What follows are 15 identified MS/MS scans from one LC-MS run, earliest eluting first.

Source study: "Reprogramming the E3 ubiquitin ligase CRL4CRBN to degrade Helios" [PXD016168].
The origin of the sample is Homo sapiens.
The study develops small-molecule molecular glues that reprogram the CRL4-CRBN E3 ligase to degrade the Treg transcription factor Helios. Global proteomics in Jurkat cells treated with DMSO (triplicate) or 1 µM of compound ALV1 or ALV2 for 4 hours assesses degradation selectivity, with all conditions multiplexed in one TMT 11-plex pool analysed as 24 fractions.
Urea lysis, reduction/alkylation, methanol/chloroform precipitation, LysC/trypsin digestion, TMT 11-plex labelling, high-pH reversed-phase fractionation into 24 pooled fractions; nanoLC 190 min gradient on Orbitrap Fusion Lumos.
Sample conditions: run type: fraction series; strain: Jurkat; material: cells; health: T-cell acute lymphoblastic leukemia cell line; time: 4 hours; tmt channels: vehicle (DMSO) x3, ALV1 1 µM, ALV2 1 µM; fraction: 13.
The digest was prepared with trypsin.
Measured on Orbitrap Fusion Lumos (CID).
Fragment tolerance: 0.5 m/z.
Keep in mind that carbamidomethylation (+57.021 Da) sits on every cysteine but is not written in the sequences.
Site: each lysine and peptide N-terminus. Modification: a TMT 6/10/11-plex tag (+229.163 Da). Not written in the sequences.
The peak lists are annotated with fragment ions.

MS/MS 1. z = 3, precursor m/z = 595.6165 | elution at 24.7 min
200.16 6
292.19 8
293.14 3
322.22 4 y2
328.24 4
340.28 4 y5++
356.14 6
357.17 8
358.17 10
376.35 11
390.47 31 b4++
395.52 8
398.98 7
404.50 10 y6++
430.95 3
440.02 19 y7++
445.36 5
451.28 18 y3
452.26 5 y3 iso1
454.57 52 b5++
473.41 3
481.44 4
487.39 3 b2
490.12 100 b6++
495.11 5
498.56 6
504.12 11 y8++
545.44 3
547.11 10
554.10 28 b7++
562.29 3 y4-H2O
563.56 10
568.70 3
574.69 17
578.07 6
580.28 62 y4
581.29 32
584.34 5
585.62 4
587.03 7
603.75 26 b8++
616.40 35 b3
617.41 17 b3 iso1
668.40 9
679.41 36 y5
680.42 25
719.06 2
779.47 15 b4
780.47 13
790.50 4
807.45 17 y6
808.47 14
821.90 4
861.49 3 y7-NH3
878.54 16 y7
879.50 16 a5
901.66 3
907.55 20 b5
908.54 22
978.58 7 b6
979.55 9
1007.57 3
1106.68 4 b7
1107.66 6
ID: EQEYQAQVEEM(+15.99)R [secure]

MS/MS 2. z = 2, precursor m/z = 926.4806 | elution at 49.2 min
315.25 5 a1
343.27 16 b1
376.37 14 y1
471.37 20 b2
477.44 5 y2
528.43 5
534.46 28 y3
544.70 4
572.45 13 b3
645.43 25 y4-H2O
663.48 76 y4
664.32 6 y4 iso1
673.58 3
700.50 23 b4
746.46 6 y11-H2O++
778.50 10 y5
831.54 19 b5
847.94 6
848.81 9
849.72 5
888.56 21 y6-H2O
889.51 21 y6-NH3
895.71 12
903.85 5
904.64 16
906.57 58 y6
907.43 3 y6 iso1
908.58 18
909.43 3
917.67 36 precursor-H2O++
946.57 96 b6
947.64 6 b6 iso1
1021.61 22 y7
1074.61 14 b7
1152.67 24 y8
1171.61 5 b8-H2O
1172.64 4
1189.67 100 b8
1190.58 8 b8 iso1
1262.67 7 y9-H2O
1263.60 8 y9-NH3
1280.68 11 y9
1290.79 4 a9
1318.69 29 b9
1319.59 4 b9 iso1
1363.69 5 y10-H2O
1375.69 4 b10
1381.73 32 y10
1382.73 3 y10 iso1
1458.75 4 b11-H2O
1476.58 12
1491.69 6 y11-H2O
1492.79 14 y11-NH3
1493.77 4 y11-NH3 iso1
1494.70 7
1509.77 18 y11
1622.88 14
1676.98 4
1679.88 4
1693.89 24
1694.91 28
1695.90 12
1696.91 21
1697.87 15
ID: LQTQMDQDEGTK [secure]

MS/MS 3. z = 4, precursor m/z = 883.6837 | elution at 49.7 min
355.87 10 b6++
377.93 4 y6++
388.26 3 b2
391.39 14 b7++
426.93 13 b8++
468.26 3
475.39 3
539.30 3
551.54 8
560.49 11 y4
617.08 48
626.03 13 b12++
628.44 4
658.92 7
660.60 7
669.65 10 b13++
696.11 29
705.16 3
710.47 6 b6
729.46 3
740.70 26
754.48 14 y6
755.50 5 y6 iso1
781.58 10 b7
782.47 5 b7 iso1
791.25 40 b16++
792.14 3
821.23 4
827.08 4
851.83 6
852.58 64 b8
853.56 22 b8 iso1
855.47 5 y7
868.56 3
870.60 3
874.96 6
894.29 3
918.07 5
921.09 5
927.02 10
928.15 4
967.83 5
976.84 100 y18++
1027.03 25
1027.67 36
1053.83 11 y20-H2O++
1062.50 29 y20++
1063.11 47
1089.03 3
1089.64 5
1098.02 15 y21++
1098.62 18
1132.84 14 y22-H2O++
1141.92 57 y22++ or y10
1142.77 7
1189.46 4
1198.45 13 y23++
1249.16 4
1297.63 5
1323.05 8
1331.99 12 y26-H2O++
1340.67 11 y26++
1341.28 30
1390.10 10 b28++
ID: SAPPAGAAPSTLSAATPGTSEDHSQSATPPEQQR [probable]

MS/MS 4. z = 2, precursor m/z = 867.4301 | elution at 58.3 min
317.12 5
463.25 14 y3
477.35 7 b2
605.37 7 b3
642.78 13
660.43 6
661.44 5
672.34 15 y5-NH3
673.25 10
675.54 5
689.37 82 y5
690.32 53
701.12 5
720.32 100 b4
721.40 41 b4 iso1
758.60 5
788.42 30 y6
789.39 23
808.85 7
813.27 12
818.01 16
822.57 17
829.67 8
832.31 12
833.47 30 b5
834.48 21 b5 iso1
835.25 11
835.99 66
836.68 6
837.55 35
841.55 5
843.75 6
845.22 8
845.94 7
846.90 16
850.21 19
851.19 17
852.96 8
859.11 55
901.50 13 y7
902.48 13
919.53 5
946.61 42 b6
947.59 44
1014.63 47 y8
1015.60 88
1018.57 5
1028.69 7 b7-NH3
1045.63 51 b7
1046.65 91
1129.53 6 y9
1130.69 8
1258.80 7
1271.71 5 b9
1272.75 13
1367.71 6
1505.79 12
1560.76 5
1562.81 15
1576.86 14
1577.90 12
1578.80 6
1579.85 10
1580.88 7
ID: SCQDLIVPEQCR [secure]

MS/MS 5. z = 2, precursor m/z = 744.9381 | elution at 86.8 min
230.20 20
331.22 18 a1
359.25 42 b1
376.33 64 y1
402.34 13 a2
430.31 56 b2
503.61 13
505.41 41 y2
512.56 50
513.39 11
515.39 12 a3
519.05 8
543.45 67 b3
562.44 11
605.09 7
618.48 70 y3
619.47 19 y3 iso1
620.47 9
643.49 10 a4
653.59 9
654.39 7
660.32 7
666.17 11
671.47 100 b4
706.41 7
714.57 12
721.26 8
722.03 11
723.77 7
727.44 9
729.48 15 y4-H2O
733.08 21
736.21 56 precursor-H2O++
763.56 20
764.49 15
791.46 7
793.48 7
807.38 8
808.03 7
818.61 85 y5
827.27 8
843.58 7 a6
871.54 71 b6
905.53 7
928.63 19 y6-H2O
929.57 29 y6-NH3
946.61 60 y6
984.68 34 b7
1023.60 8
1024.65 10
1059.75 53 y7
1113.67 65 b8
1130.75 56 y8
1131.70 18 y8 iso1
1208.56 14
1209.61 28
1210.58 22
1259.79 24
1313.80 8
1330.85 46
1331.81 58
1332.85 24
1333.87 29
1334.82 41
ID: EALQAELEK [secure]

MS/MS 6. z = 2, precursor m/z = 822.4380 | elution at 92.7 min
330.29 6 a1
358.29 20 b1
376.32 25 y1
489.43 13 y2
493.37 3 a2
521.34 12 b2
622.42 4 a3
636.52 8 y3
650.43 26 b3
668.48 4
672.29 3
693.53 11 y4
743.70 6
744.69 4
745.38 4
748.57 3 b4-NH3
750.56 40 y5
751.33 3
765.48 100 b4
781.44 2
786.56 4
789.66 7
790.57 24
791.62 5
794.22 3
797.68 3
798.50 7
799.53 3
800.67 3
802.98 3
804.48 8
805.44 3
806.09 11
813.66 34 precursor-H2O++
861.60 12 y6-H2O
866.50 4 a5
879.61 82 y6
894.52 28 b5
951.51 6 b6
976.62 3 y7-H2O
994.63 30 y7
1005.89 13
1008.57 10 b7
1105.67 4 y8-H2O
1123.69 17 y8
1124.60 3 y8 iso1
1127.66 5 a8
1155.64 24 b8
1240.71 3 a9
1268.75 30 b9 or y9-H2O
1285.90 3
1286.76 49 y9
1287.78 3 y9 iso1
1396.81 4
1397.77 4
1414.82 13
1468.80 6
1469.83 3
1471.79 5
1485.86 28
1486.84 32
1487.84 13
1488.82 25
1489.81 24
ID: QYEDEGGFLK [secure]

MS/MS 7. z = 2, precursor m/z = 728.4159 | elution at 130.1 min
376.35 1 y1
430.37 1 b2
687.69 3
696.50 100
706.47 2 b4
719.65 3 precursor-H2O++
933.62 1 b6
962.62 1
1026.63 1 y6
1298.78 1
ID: SIFENLM(+15.99)K [probable]

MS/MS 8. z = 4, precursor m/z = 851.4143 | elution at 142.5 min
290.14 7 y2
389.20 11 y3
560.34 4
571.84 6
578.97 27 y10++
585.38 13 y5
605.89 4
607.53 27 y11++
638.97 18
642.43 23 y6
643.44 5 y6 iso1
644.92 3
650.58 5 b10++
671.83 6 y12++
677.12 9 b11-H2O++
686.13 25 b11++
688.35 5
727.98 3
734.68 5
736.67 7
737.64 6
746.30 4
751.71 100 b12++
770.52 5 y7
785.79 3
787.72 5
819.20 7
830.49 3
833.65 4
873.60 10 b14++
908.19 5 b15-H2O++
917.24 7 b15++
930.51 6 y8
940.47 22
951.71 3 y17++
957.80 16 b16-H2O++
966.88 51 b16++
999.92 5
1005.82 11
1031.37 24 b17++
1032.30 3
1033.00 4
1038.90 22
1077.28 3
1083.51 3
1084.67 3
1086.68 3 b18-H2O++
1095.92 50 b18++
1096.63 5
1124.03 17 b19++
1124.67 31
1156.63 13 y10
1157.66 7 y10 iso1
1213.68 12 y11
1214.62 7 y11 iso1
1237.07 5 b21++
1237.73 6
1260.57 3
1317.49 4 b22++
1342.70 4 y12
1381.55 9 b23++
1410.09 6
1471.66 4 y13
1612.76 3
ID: TSVVFHQLGTAMPM(+15.99)SVEEGPECQGPVVDR [probable] or TSVVFHQLGTAM(+15.99)PMSVEEGPECQGPVVDR [outside chance]

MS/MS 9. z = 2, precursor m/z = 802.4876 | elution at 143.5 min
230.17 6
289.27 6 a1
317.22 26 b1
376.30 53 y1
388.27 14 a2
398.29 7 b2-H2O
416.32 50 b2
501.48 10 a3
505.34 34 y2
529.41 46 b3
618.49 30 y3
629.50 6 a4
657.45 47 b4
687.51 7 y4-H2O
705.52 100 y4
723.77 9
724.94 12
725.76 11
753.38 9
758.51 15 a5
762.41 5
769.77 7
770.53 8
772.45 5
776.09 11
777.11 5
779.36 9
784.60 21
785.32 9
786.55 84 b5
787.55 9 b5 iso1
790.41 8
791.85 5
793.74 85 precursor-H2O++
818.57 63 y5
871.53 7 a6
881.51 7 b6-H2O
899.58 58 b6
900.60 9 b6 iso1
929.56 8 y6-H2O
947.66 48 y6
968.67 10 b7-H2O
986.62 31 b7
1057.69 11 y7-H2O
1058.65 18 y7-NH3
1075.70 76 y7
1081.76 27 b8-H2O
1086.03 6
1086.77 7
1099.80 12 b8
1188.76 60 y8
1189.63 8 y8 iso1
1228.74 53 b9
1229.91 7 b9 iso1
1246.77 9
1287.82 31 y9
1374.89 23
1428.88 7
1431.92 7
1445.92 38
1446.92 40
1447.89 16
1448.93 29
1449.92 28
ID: SVIQEISLEK [secure]

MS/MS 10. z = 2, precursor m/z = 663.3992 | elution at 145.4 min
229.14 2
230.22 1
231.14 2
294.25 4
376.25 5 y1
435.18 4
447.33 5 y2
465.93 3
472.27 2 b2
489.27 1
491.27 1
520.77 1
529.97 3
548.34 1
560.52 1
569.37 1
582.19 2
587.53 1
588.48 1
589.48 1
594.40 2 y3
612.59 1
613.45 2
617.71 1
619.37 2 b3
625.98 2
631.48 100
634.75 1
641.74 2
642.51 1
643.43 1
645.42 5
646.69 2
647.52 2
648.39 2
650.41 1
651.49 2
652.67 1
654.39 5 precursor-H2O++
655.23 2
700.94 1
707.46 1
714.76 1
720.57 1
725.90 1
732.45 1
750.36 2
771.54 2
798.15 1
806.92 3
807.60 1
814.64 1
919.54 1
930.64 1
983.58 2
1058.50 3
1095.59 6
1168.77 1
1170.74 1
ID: LEM(+15.99)IFAK [probable]

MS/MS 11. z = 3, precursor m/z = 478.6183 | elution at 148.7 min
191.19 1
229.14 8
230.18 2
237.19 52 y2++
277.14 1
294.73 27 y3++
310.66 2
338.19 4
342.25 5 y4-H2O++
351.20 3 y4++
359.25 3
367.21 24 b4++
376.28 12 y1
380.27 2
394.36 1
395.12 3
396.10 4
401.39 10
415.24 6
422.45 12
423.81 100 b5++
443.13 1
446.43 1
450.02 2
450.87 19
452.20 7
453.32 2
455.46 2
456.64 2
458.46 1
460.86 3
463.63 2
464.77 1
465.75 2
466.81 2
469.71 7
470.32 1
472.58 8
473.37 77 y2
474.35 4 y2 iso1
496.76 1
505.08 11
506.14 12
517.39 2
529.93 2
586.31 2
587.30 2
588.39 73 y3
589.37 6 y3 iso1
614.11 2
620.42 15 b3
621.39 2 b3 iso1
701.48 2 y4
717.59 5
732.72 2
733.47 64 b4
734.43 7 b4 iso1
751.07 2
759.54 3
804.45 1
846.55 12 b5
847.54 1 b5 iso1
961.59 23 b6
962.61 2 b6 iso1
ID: EFNLLDPK [secure]

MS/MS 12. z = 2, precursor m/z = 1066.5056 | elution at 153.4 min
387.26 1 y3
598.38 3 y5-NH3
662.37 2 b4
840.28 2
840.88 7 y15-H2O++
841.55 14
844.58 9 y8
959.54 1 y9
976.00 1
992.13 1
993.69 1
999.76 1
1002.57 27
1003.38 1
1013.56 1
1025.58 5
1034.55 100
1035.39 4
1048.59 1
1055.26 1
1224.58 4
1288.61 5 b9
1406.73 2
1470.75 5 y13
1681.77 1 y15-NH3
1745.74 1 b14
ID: GM(+15.99)LDM(+15.99)CGFDTGALDVIR [probable]

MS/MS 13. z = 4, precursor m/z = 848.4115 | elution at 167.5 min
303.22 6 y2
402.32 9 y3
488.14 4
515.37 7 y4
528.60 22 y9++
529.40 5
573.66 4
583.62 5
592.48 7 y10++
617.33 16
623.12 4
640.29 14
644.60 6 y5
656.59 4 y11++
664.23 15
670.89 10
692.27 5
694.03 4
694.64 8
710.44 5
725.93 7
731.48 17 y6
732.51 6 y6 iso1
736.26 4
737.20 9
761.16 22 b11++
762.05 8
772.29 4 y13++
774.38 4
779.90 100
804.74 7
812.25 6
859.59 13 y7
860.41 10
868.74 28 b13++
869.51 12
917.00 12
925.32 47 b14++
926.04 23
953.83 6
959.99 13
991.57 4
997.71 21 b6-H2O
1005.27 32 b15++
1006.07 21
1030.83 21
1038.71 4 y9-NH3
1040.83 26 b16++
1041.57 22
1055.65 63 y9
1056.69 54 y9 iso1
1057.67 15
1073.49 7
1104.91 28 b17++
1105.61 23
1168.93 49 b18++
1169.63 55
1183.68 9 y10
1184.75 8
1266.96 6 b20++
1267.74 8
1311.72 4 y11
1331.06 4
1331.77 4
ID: FEFQPHMGDMASQLCAQQPVQSELVQR [secure]

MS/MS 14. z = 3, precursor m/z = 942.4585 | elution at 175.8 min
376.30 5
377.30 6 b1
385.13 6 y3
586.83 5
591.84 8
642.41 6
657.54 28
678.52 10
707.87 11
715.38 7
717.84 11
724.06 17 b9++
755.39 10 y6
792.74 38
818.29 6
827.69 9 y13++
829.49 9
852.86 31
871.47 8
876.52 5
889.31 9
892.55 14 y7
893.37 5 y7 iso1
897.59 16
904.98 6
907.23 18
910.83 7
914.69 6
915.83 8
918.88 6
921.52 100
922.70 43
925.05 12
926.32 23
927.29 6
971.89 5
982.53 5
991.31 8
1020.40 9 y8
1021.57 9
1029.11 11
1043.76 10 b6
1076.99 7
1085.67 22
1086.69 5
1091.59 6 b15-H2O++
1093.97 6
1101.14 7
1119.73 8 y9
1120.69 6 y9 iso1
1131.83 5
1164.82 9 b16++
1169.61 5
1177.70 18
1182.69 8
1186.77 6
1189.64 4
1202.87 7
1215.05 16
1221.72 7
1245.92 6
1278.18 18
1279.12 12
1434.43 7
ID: FEEM(+15.99)FNENCFLVQHEQILPR [probable]

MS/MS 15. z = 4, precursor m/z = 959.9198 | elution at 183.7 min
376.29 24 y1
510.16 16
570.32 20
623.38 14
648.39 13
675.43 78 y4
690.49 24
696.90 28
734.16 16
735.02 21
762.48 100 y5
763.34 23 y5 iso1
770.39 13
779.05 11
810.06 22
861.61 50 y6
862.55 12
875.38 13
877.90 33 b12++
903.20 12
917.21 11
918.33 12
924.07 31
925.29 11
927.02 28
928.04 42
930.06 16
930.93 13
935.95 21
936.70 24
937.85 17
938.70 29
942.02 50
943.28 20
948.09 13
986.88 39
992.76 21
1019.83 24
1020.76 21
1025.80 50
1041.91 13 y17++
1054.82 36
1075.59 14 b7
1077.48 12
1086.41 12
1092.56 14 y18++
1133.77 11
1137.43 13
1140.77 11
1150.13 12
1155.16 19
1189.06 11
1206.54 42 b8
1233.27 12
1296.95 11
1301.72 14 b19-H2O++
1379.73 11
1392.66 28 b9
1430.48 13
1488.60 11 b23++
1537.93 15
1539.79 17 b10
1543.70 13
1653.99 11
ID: TLEDEEEMWFNTDEDDM(+15.99)EDGEAVVSPSDK [probable]